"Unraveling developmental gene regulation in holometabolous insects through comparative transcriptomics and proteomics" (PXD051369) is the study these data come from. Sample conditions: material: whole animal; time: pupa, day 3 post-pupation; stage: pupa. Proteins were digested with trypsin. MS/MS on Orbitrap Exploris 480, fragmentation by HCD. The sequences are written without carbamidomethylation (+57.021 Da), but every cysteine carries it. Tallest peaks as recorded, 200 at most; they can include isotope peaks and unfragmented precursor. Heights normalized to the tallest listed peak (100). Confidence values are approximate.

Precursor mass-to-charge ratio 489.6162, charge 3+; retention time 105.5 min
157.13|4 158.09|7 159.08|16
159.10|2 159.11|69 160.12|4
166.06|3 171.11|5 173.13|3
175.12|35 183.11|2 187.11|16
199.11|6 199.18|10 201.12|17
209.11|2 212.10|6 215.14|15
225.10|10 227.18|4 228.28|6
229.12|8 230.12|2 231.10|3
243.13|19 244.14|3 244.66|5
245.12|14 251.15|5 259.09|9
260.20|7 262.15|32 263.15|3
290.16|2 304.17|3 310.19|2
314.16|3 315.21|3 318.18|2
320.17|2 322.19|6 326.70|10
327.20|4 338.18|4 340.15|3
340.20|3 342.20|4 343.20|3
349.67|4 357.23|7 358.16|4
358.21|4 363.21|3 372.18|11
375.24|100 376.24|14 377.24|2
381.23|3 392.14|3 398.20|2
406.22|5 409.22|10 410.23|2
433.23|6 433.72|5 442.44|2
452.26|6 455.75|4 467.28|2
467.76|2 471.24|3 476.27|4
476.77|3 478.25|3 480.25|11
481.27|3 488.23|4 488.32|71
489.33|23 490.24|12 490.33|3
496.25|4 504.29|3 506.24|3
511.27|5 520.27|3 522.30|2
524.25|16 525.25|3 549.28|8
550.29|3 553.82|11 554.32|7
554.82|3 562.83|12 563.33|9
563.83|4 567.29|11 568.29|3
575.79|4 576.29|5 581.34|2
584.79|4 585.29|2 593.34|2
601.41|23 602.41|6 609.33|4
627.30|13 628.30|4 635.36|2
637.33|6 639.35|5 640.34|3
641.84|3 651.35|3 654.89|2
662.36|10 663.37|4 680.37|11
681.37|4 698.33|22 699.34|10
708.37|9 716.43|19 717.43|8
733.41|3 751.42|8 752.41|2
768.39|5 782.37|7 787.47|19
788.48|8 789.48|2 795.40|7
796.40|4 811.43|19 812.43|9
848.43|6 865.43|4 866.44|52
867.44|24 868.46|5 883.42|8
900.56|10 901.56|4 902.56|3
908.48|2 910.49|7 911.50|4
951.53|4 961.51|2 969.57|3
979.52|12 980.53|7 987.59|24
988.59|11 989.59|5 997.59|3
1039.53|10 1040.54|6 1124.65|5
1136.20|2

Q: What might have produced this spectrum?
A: ASAIHSLADLLLSR (99%)

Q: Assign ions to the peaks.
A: 375.24: y3, 866.44: b9, 175.12: y1, 262.15: y2, 987.59: y9, 867.44: b9+i, 601.41: y5, 716.43: y6, 787.47: y7, 201.12: internal SL, 159.08: b2, 376.24: y3+i, 245.12: y2-NH3, 979.52: b10, 562.83: y10^2, 680.37: b7, 480.25: b5, 988.59: y9+i, 553.82: y10-H2O^2, 567.29: b6, 900.56: y8, 662.36: b7-H2O, 409.22: internal SAIH, 199.18: internal LL-CO, 225.10: internal HS, 563.33: y10^2+i, 229.12: internal DL, 549.28: b6-H2O, 788.48: y7+i, 751.42: b8, 717.43: y6+i, 554.32: y10-H2O^2+i, 980.53: b10+i, 158.09: y1-NH3, 357.23: y3-H2O, 602.41: y5+i, 322.19: internal AIH, 212.10: b3-H2O, 452.26: a5, 848.43: b9-H2O, 433.72: b9^2, 251.15: internal IH, 989.59: y9+2i, 244.66: y4^2, 1124.65: y10, 227.18: internal LL, 951.53: a10, 663.37: b7-H2O+i, 358.21: y3-NH3, 681.37: b7+i, 342.20: internal DLL, 901.56: y8+i, 563.83: y10^2+2i, 338.18: internal IHS, 969.57: y9-H2O, 263.15: y2+i, 173.13: internal SL-CO, 554.82: y10-H2O^2+2i, 244.14: y2-H2O, 550.29: b6-H2O+i, 481.27: b10-H2O^2, 568.29: b6+i, 343.20: b4, 902.56: y8+2i, 654.89: y12^2, 789.48: y7+2i, 320.17: internal IHS-H2O, 410.23: internal SAIH+i, 961.51: b10-H2O, 183.11: internal SL-H2O, 230.12: b3, 159.10: y1-NH3+i
Further peaks fit a co-eluting peptide: SVLEEVIAHWER [z=3] - 187.11: b2, 627.30: y4, 811.43: y6, 910.49: y7, 1039.53: y8